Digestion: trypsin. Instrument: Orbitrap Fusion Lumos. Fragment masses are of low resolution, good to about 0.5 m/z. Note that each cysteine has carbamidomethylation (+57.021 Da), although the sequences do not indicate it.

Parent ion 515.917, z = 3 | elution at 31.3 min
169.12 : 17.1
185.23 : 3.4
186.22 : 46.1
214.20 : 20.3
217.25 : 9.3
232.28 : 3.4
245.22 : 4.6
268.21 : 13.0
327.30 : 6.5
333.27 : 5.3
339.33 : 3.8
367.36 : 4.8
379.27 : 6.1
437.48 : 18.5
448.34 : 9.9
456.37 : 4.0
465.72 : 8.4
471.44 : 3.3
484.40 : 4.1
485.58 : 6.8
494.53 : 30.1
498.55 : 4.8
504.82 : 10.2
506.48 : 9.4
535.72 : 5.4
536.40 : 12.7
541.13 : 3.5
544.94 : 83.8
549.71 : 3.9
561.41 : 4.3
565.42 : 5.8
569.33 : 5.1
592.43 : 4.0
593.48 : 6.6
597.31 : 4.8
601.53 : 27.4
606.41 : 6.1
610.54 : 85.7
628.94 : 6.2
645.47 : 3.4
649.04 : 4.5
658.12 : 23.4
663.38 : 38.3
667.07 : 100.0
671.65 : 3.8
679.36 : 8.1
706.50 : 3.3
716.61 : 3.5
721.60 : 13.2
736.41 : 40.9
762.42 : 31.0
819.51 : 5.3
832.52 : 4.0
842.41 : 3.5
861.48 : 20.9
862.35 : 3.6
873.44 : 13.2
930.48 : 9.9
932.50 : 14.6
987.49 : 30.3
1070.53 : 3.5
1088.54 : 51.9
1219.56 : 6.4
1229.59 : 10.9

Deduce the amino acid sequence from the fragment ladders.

The uncharged mass of the precursor at m/z 515.917 (3+) is 1544.729 Da.

Series: y; read from: C-terminus; start: water plus a proton (19.018):
y2 232.28: +213.26 = perhaps G + R, or N + V (order unknown)
y3 379.27: +146.99 = F
y4 565.42: +186.15 = W
y5 679.36: +113.94 = N
y6 736.41: +57.05 = G
y7 873.44: +137.03 = H
y8 930.48: +57.04 = G
y9 987.49: +57.01 = G
y10 1088.54: +101.05 = T
y11 1219.56: +131.02 = M
Mass difference, last y ion to MH+: 326.18 = perhaps Y + Y

Start at 1.007 (a proton) and follow the b series from the N-terminus:
b2 214.20: +213.19 = perhaps G + R, or N + V (order unknown)
b3 327.30: +113.10 = L/I

These steps get as far as (213.19 Da)LMTGGHGNWF(213.26 Da), leaving the gaps open. Read L as L or I.

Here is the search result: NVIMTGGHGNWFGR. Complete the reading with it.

The gap of 213.19 is NV, calculated 213.111.
The gap of 213.26 is GR, calculated 213.123.
Total: 1544.731 Da calculated, 1544.729 Da from the precursor.

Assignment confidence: secure, 99%
Interpreted peaks: 186.22 (a2); 214.20 (b2); 232.28 (y2); 327.30 (b3); 379.27 (y3); 437.48 (y7²⁺); 465.72 (y8²⁺); 494.53 (y9²⁺); 544.94 (y10²⁺); 565.42 (y4); 601.53 (y11-H2O²⁺); 610.54 (y11²⁺); 658.12 (b12²⁺ or y12-H2O²⁺); 667.07 (y12²⁺); 679.36 (y5); 716.61 (y13²⁺); 736.41 (y6); 873.44 (y7); 930.48 (y8); 987.49 (y9); 1070.53 (y10-H2O); 1088.54 (y10); 1219.56 (y11)